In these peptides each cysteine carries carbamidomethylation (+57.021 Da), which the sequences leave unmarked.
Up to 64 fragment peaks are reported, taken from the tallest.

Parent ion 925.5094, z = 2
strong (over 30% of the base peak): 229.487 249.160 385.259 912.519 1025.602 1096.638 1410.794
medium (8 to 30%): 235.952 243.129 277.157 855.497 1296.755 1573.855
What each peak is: 912.519: y8; 1096.638: y10; 1025.602: y9; 1410.794: y13; 385.259: y3; 249.160: a2; 277.157: b2; 855.497: y7; 1296.755: y12; 1573.855: y14
Likeliest peptide: LYYNSLALGELVEPIR, near certain, 99%
Mods: none
Calculated mass: 1848.9985 Da
Share of listed intensity explained: 87%
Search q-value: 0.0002
Observed mass: 1849.004 Da

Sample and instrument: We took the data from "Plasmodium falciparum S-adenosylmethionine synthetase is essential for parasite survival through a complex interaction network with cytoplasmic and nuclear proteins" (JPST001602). Conditions of this sample: organism: Plasmodium falciparum; strain: NF54; extract: streptavidin pull-down of biotinylated proteins; method: nanoLC-MS/MS Orbitrap Exploris 480 DDA positive mode. The proteins underwent trypsin digestion. Frag. method: HCD.